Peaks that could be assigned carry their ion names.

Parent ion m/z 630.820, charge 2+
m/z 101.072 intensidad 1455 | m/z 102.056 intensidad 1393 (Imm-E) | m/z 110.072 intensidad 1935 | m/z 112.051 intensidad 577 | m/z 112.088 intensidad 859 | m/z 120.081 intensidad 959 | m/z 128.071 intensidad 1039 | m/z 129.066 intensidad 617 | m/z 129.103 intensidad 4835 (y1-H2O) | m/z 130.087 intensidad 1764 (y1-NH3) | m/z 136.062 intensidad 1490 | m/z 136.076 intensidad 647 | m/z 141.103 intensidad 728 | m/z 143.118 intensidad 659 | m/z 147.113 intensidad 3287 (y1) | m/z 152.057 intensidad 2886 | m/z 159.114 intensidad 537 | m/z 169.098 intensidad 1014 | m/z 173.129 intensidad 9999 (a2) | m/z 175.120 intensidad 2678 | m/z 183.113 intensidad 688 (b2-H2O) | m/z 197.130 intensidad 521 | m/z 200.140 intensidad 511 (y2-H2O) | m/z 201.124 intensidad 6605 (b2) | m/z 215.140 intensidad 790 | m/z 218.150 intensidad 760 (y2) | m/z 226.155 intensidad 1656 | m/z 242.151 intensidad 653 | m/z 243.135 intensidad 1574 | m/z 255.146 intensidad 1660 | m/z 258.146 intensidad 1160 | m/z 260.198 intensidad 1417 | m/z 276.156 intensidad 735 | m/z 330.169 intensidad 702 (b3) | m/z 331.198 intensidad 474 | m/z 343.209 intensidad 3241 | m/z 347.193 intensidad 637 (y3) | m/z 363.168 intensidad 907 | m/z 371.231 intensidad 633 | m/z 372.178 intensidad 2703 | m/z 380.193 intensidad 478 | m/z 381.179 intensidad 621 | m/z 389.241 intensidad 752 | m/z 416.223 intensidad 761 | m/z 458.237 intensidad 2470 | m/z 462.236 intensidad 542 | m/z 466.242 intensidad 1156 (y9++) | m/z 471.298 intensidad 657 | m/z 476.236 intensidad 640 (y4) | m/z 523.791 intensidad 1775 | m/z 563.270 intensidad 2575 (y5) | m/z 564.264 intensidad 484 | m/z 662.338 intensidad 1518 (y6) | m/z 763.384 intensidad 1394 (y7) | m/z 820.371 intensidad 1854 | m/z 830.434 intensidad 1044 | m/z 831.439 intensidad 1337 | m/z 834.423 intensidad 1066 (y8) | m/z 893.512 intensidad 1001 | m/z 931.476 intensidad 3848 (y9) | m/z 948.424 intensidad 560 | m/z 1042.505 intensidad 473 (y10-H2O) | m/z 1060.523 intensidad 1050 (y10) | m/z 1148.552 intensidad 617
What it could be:
  TVEPATVSEEAK | 99%
Elemental formula: C53H89N13O22
Explained intensity: 47%
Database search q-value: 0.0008
From protein: Msx2-interacting protein (SPEN, Q96T58)
Location: 1673-1684
Organism: Homo sapiens

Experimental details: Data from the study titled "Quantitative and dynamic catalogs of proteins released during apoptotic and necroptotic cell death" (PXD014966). Species of origin: Homo sapiens. Protease for the digest: trypsin. How were the ions fragmented? By HCD.